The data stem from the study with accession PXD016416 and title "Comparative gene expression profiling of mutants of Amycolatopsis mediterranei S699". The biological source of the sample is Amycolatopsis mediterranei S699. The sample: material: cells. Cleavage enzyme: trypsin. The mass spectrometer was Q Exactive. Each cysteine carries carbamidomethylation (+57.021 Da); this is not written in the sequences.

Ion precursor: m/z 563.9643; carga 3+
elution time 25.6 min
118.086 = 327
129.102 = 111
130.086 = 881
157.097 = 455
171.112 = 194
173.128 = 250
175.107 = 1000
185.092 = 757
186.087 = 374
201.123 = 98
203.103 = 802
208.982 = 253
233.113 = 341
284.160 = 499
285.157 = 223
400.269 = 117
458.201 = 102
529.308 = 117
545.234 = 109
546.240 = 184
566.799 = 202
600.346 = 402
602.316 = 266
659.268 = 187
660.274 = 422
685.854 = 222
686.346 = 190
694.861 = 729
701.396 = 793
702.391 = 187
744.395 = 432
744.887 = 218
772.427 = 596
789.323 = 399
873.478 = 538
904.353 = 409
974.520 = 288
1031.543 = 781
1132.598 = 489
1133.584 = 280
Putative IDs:
* TTVANATGTTATAERPK (prob. 0.99)
Modified residues: none
Mass error: +1.0 ppm
Explained intensity: 75%
Bond coverage: 12 of 16
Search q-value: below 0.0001
Protein: DNA polymerase I (polA, A0A9R0P256)
Observed mass: 1688.871 Da
Order not shown by the fragments: A4-N5, R15-K17
Peaks accounted for:
a2	175.107
y1-17	130.086
b2	203.103
y6	701.396
y10	1031.543
b2-18	185.092
y14^2	694.861
y7	772.427
y8	873.478
b3-18	284.160
y11	1132.598
y15^2	744.395
y5	600.346
int AN	186.087
y9	974.520
y12^2	602.316
int TV-28	173.128
int VAN	285.157
y14-18^2	685.854
y11^2	566.799
int VA	171.112
y14-17^2	686.346
y3	400.269
y4	529.308
y1-18	129.102
int TV	201.123